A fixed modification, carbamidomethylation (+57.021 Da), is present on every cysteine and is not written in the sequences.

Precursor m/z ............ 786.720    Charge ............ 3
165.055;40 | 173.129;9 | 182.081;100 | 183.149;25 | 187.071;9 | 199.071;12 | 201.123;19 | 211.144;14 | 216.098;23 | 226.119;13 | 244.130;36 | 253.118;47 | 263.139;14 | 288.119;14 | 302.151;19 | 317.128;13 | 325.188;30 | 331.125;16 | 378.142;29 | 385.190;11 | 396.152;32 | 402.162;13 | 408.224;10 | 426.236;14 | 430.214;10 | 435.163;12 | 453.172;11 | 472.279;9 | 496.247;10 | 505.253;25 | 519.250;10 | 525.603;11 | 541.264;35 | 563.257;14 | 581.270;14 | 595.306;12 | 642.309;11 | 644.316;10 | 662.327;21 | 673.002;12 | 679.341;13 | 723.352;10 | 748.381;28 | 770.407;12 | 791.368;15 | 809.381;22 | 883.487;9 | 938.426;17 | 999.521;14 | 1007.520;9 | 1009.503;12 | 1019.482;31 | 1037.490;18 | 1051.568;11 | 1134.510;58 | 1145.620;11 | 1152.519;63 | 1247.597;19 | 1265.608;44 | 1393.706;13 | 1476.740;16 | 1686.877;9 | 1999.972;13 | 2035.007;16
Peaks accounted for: 182.081: y1, 1152.519: b10, 1134.510: b10-H2O, 253.118: y2, 1265.608: b11, 541.264: internal-PINTD, 396.152: b3, 1019.482: b9-H2O, 325.188: internal-PIN, 378.142: b3-H2O, 183.149: internal-PI-CO, 216.098: internal-NT, 809.381: b7, 662.327: b6-H2O, 1247.597: b11-H2O, 1037.490: b9, 938.426: b8, 331.125: internal-NTD, 1476.740: b13-H2O, 2035.007: b18, 791.368: b7-H2O, 563.257: b5-H2O, 211.144: internal-PI, 288.119: internal-TDA, 581.270: b5, 426.236: internal-TPIN, 1393.706: b12, 402.162: internal-NTDA, 1009.503: b18-NH3++, 435.163: b4-H2O, 595.306: y11-NH3++, 453.172: b4, 519.250: b9++, 1686.877: b15-H2O, 187.071: internal-DA
Call: EEHGKVEEVDIKTPINTDAAY
Match probability: 99%
Modifications: none
Molecular formula: C102H160N26O38
Neutral mass: 2357.138 Da
Order not shown by the fragments: E1-H3, V6-E7, T13-D18

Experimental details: The biological material was derived from Caenorhabditis elegans. The sample: strain: syp-4::ha(ie29); gfp::cosa-1(meIs8); genotype: HA-tagged SYP-4, GFP-tagged COSA-1; material: meiotic nuclei from germline; time: young adult (48 hours after L1); medium: peptone-enriched nematode growth medium with E. coli OP50; treatment: bait: anti-HA antibody (SYP-4::HA); extract: anti-HA immunoprecipitation, in-gel digestion. The digestion used chymotrypsin.